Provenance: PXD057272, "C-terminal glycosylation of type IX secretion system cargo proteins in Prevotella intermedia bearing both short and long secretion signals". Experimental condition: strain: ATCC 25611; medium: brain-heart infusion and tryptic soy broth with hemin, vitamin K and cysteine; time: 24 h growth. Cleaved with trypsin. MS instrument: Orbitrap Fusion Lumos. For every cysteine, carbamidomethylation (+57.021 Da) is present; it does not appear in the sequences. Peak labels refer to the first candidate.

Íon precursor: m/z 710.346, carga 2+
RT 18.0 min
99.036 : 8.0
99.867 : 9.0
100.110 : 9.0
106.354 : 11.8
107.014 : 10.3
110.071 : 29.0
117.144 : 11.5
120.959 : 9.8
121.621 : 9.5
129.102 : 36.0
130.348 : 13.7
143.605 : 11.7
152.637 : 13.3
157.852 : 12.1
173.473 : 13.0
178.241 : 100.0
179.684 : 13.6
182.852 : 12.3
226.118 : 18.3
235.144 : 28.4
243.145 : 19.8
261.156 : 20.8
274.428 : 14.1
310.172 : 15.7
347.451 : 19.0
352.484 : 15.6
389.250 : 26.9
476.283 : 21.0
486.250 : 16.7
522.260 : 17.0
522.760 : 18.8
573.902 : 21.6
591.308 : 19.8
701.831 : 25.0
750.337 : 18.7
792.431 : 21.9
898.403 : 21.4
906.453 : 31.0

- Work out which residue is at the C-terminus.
  Lysine, symbol K.

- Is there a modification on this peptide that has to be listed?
  No, nothing to report.

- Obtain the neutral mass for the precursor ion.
  1418.677 Da, from (m/z − 1.00728) × 2.

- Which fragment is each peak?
  imm H: 110.071
y1-H2O: 129.102
a2: 235.144
y2-H2O: 243.145
y2: 261.156
y3: 389.250
y4: 476.283
y9++: 522.260
y9++ isotope: 522.760
y5: 591.308
parent-NH3++: 701.831
y8: 906.453

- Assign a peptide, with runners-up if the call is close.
  VYNHDLSDSKNK
Assignment confidence: confident
Also possible: none in contention